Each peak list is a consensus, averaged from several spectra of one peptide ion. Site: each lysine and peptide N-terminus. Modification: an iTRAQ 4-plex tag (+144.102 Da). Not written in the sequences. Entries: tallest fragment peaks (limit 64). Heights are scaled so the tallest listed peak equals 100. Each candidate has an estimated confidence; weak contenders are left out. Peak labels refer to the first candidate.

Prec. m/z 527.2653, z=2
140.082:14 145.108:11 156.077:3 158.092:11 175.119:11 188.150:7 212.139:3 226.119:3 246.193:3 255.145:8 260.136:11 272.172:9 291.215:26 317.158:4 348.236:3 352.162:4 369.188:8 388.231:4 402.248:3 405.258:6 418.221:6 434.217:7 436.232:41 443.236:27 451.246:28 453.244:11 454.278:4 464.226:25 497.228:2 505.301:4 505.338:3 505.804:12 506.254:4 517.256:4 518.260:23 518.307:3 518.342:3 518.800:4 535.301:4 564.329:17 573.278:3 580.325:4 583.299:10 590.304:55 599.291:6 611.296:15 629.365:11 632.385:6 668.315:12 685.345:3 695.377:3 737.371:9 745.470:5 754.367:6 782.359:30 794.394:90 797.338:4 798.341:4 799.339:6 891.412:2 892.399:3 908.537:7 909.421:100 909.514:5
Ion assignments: y1 +R 175.119 | y2 +P 272.172 | y4 +GN 443.236 | y5 +F 590.304 | y6 +F 737.371 | y6++ 369.188 | y7 +G 794.394 | b1 +D 260.136 | b2 +G 317.158 | b3 +F 464.226 | b4 +F 611.296 | b5 +G 668.315 | b6 +N 782.359 | y1-NH3 158.092 | y2-NH3 255.145 | y5-NH3 573.278 | a3 436.232 | a4 583.299 | a6 754.367 | precursor-H2O++ 518.260 | internal-GFF 352.162 | tag ion 145.108
Rank 1: DGFFGNPR - very strong
Share of listed intensity explained: 54% | Order taken from the database: none

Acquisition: Organism of origin: Plasmodium falciparum. Fragmentation method: HCD.